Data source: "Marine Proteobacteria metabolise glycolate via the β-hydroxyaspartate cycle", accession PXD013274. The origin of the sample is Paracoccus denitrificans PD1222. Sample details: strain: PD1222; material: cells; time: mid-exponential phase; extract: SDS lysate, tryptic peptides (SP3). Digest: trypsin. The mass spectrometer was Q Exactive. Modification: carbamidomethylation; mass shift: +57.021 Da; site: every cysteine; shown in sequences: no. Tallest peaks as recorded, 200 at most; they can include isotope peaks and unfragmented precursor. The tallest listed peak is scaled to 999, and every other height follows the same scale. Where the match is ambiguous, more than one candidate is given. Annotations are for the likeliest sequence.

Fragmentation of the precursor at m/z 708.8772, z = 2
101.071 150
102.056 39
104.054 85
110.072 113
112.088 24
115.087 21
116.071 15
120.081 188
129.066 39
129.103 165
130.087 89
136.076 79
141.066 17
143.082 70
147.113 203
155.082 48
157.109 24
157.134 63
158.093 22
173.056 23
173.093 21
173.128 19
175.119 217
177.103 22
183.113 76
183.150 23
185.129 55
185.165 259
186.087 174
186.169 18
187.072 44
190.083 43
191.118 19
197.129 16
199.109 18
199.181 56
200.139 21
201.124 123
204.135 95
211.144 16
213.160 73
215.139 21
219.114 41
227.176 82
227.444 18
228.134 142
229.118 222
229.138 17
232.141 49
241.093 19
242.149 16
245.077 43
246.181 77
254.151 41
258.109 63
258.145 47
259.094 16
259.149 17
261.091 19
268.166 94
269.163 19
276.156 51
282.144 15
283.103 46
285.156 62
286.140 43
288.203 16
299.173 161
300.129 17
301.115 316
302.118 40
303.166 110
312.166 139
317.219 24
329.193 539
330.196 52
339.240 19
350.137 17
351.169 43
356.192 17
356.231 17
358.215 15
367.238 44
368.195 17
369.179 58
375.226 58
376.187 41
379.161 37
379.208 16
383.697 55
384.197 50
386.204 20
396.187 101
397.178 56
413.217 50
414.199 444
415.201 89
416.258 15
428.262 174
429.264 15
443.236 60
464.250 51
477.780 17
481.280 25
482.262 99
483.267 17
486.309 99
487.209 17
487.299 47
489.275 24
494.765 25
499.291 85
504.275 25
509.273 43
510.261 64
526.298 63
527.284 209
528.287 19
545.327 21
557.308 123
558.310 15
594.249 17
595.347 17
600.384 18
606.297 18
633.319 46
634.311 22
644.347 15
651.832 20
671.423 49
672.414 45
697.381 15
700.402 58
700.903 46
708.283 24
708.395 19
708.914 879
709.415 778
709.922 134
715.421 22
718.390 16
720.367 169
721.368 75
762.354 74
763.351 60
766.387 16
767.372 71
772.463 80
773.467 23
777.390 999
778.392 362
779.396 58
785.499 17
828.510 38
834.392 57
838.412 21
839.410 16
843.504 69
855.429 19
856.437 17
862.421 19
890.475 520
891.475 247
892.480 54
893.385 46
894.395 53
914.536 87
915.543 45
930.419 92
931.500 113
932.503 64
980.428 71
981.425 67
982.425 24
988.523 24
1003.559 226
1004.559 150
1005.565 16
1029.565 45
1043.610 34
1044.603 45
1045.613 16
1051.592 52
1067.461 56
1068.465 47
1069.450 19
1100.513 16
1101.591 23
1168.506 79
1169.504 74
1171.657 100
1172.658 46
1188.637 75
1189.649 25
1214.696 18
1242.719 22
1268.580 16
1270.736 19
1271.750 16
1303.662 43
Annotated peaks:
| m/z | ion |
|---|---|
| 175.119 | y1 +R |
| 232.141 | y2 +G |
| 329.193 | y3 +P |
| 428.262 | y4 +V |
| 557.308 | y5 +E |
| 720.367 | y6 +Y |
| 777.390 | y7 +G |
| 890.475 | y8 +I |
| 1003.559 | y9 +L |
| 1188.637 | y11 +GQ |
| 1303.662 | y12 +D |
| 229.118 | b2 +ID |
| 286.140 | b3 +G |
| 414.199 | b4 +Q |
| 527.284 | b5 +L |
| 157.109 | y1-18 |
| 158.093 | y1-17 |
| 312.166 | y3-17 |
| 396.187 | b4-18 |
| 509.273 | b5-18 |
| 510.261 | b5-17 |
| 201.124 | a2 |
| 258.145 | a3 |
| 386.204 | a4 |
| 499.291 | a5 |
| 155.082 | internal PG |
| 173.056 | internal DG |
| 186.087 | internal GQ |
| 197.129 | internal VP |
| 199.181 | internal LI-28 |
| 227.176 | internal LI |
| 242.149 | internal QL |
| 254.151 | internal VPG |
| 301.115 | internal DGQ |
| 350.137 | internal GYE |
| 101.071 | immonium Q |
| 102.056 | immonium E |
| 112.088 | immonium R-17 |
| 136.076 | immonium Y |
| 259.149 | a3 M+1 |
| 302.118 | internal DGQ M+1 |
| 330.196 | y3 M+1 |
| 415.201 | b4 M+1 |
| 429.264 | y4 M+1 |
| 528.287 | b5 M+1 |
| 558.310 | y5 M+1 |
| 721.368 | y6 M+1 |
| 778.392 | y7 M+1 |
| 779.396 | y7 M+2 |
| 891.475 | y8 M+1 |
| 892.480 | y8 M+2 |
| 1004.559 | y9 M+1 |
| 1005.565 | y9 M+2 |
| 1189.649 | y11 M+1 |
Peptide: IDGQLIGYEVPGR - 99%
Modifications: none
Elemental formula: C63H101N17O20
Theoretical neutral mass: 1415.7409 Da
Precursor error: -0.7 ppm
Matched intensity: 45%
Protein match: Amino acid ABC transporter ATP-binding protein, PAAT family (Pden_0719, A1AZY7)
Order not fixed by the main ion series: none
Another precursor seems to contribute: INANIGNSAVTSSMEEEVEK (3+), giving y1 147.113, b2 228.134, y2 276.156, b3 299.173, y3 375.226, b4 413.217, b5 526.298, y6 762.354, b9 855.429, y8 980.428, y9 1067.461, y10 1168.506